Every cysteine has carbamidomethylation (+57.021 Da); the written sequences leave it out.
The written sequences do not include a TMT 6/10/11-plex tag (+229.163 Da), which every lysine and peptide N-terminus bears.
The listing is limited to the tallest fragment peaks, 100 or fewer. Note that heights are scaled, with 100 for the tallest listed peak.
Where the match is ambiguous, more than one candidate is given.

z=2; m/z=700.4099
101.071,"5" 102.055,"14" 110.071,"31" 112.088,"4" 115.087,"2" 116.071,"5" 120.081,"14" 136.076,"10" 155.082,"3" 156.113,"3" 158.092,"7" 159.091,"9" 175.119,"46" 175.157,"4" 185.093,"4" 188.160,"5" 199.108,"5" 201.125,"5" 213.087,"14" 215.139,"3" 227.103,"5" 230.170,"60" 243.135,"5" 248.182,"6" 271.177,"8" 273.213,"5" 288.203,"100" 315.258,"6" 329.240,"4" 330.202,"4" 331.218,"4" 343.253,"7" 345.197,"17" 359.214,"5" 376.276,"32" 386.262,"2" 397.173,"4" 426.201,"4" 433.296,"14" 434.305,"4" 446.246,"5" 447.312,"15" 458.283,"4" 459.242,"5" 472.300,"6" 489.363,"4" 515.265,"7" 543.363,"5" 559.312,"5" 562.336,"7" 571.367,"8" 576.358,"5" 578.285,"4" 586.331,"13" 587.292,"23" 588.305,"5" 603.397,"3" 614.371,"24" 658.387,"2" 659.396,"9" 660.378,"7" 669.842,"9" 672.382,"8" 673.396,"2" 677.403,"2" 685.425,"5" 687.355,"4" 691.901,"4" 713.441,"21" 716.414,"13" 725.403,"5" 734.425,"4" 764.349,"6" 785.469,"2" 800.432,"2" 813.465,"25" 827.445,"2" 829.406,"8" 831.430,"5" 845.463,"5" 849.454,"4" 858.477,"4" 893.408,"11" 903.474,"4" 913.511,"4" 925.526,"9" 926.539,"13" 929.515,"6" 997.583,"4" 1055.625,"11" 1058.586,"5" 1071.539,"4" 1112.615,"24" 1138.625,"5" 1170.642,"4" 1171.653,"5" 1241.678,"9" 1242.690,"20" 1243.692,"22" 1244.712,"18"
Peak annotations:
175.119,y1
288.203,y2
1055.625,y10
345.197,b1
459.242,b3
587.292,b4
813.465,b6
926.539,b7
997.583,b8
1112.615,b9
158.092,y1-NH3
271.177,y2-NH3
785.469,a6
691.901,prec-NH3²⁺
101.071,imm Q
112.088,imm R-NH3
230.170,cleaved tag
Proposed peptides:
1) N[Deamidated]GGQILIADLR [confident]
PTMs: deamidation on N1
Formula: C58[13C]4H107N16[15N]O19
Observed mass: 1398.805 Da
Order not shown by the fragments: none

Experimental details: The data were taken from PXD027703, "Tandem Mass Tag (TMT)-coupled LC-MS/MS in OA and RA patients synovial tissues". The analysed material came from Homo sapiens. The sample: run type: fraction series; material: synovial tissue; mixed groups: rheumatoid arthritis pools and osteoarthritis pools; extract: high pH reversed-phase peptide fraction. Digestion enzyme: trypsin. Fragment spectra were generated by HCD and measured on Q Exactive.